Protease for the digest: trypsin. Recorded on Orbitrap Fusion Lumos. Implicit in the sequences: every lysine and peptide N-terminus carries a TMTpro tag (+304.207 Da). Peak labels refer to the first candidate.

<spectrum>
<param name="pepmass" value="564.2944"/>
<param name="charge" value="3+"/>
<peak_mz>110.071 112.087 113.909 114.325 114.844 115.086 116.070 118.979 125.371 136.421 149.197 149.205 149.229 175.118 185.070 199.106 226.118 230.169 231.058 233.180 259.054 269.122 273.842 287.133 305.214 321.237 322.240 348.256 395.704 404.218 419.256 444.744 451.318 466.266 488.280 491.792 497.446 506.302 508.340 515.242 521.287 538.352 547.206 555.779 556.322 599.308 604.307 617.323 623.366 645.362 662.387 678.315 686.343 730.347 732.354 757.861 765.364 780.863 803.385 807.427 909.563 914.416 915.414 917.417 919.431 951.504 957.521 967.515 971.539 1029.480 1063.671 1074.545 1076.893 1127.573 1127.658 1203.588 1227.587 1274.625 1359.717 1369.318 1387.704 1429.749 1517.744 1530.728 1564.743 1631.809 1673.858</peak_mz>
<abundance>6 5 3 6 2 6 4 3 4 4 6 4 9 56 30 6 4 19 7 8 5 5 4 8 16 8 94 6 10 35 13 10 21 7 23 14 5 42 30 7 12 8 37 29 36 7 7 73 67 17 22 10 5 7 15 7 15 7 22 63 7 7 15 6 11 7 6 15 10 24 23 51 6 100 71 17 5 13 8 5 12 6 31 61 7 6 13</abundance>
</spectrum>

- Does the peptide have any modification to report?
  Yes, the peptide has deamidation on N7.

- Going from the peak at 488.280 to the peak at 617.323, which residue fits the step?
  A gap of 129.043 fits glutamate (E), residue mass 129.043.

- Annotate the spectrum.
  175.118 is y1 +R | 488.280 is y4 +ALE | 617.323 is y5 +E | 732.354 is y6 +N[Deamidated] | 803.385 is y7 +A | 1029.480 is y9 +PE | 515.242 is y9++ | 419.256 is b1 +N | 662.387 is b3 +SR | 444.744 is b5++ +PE | 1074.545 is b7 +AN[Deamidated] | 1203.588 is b8 +E | 1274.625 is b9 +A | 1387.704 is b10 +L | 287.133 is y2-NH3 | 599.308 is y5-H2O | 914.416 is y8-H2O | 645.362 is b3-NH3 | 1359.717 is a10 | 112.087 is immonium R-NH3 | 305.214 is cleaved tag

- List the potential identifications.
  NSRPEAN[Deamidated]EALER (0.99)

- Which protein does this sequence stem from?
  Chloride intracellular channel protein 4 (Clic4, Q9QYB1), residues 131 to 142.